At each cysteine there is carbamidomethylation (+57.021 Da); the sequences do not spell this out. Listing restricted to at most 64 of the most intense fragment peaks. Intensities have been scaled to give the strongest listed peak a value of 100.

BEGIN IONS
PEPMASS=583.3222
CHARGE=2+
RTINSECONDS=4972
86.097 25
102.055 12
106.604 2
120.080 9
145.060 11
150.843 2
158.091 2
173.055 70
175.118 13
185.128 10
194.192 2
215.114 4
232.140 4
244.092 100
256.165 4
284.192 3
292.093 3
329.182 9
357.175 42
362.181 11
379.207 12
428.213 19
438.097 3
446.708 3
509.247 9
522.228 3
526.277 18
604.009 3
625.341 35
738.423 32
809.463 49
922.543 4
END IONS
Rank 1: [Carbamyl]-EALAIVFFGR
Probability: 0.99
Competing matches: nothing close
Calculated monoisotopic mass: 1164.6291 Da | Bond coverage: 9 of 9 | From protein: Amine oxidase [copper-containing] 3 (AOC3, Q16853) | Residues: 123-132 | Protein's organism: Homo sapiens | Precursor neutral mass: 1164.630 Da | Residues the ladder does not order: none
Ions assigned: 86.10 immonium L/I, 102.06 immonium E, 120.08 immonium F, 145.06 a1+, 158.09 y1-NH3+, 173.06 b1+, 175.12 y1+, 185.13 internal AL, 215.11 y2-NH3+, 232.14 y2+, 244.09 b2+, 256.17 internal ALA, 329.18 a3+, 357.18 b3+, 362.18 y3-NH3+, 379.21 y3+, 428.21 b4+, 509.25 y4-NH3+, 526.28 y4+, 625.34 y5+, 738.42 y6+, 809.46 y7+, 922.54 y8+

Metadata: The sample is from Homo sapiens. Conditions of this sample: material: lung tissue; clinical group: adjacent non-tumor lung; method: label-free LC-MS/MS, Q Exactive, basic reversed-phase fractionation; fraction: bRPLC fraction 02. Protein cleavage by trypsin. Fragmented by HCD.